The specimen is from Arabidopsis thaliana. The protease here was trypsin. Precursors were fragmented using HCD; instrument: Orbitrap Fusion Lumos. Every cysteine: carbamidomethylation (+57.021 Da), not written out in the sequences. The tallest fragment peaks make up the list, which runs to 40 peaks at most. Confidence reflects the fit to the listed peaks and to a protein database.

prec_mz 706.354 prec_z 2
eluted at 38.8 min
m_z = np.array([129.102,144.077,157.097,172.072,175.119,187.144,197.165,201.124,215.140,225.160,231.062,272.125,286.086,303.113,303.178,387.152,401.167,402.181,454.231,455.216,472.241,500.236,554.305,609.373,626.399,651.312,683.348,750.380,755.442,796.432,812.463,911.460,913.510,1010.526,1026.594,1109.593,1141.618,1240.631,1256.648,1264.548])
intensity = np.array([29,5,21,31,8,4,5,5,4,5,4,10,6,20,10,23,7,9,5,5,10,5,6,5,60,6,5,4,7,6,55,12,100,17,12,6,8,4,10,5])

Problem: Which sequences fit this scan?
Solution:
1. [Carbamyl]-QMVVDIEGHVNK - 0.85

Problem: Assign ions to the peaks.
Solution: 172.072 is b1; 129.102 is y1-H2O; 303.113 is b2; 1010.526 is y9; 911.460 is y8; 402.181 is b3; 286.086 is b2-NH3; 1109.593 is y10; 796.432 is y7; 554.305 is y5; 144.077 is a1; 683.348 is y6; 1240.631 is y11

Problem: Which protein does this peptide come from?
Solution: AT4G23670 protein (At4g23670, Q9SUR0), residues 139 to 150; number of other genes with the same peptide: 1.

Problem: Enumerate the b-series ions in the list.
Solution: b1, b2 and b3.

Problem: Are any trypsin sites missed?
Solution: Zero.